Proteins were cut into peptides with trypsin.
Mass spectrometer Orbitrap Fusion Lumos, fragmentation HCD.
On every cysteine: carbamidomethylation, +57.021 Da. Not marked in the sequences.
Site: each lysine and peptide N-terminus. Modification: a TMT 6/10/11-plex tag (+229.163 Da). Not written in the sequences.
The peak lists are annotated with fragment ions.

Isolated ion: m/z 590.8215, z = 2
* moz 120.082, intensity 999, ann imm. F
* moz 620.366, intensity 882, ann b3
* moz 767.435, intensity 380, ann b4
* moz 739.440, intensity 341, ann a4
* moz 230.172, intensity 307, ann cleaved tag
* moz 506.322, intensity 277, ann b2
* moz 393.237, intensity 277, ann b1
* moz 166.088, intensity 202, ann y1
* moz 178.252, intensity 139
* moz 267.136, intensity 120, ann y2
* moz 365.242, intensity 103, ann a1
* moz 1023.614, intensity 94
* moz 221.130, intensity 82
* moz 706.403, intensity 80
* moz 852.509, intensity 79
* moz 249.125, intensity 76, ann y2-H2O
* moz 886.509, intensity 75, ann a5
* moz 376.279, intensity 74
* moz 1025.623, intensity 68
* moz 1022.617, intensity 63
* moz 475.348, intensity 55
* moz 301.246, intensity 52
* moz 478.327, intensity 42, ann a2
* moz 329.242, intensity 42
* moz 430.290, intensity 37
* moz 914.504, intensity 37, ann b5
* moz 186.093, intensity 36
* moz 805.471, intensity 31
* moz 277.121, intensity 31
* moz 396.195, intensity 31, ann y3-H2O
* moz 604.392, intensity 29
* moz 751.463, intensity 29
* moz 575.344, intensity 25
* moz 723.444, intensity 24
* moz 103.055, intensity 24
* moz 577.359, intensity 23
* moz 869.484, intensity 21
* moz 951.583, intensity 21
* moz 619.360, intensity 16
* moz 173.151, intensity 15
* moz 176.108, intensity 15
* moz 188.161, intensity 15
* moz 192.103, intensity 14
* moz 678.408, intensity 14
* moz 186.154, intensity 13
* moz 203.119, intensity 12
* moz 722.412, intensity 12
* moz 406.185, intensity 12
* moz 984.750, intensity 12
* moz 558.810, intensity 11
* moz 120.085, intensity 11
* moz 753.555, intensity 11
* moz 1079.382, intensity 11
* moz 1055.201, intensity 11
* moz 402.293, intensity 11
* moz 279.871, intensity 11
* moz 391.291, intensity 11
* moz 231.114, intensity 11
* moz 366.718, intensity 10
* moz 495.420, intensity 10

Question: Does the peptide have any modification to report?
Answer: No, none.

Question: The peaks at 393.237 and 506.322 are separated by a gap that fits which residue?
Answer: Subtraction gives 113.085, which matches the residue mass of leucine or isoleucine (L/I) (113.084).

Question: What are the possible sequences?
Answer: YLNFFTF - very high

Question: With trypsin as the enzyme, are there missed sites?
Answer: Zero.

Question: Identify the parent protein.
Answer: Tyrosine--tRNA ligase (tyrS, B8G0N6), residues 267 to 273.

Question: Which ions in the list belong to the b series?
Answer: b1, b2, b3, b4 and b5.

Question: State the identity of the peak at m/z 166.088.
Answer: m/z 166.088: y1, the last residue (F), charge 1+.